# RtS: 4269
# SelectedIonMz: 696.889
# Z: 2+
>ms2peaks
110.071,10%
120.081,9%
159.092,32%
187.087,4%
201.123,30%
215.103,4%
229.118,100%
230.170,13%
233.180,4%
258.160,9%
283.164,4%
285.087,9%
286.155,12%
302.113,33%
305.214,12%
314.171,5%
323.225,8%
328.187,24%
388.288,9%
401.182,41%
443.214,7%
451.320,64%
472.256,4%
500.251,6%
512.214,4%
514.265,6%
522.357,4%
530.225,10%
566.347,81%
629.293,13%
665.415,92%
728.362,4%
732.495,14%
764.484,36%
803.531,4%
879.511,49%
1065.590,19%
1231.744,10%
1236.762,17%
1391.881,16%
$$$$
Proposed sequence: VEVWDVVDK[+304.2071] 0.99
Bonds covered: 7 of 8; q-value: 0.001; Protein: Rab-like protein 6 (Rabl6, A6JT87); Precursor neutral mass: 1391.763 Da; Order not shown by the fragments: V1-E2
Explained peaks: b2 (229.118), y3 (665.415), y2 (566.347), y1 (451.320), y5 (879.511), VWD internal (401.182), y4 (764.484), WD internal (302.113), immonium W (159.092), a2 (201.123), b3 (328.187), y6 (1065.590), b5 (629.293), cleaved tag (305.214), VW internal (286.155), EVWD internal (530.225), VW-CO internal (258.160), VWDV internal (500.251), b4 (514.265), DVV internal (314.171), b6 (728.362), DV internal (215.103)

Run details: Organism: Rattus norvegicus. Conditions of this sample: material: hippocampus; time: young adult (8 weeks old at start); tmt mix: ethanol gavage and water gavage rats; fraction: 14. The proteins underwent trypsin digestion. MS/MS acquired on Q Exactive HF.